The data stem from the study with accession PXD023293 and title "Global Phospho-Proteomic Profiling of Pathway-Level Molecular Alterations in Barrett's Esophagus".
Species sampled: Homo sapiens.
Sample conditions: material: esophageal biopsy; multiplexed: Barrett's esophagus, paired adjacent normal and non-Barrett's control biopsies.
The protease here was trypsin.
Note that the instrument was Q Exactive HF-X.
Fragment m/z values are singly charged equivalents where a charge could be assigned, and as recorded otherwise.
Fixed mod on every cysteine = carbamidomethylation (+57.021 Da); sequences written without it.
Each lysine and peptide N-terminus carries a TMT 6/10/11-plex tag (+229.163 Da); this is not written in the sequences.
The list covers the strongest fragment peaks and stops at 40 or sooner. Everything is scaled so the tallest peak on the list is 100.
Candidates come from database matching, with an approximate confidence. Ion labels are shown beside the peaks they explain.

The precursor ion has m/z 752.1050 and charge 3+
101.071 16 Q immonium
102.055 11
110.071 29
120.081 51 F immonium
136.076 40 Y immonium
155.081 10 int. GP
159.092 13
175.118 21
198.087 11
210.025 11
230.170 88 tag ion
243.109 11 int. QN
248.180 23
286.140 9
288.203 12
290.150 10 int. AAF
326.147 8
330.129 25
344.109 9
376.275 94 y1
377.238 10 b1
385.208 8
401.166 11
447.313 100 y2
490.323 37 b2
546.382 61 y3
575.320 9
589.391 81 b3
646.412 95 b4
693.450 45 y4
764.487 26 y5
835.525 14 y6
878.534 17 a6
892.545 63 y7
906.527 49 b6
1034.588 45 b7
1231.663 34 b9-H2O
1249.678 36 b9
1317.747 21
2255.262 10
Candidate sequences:
- FLVGPYQNTIGAAFVAK (very strong, 99%)
Elemental formula: C102[13C]8H170N22[15N]2O26 | Explained intensity: 81% | Source protein: Ras-related protein Rab-24 (RAB24, Q969Q5)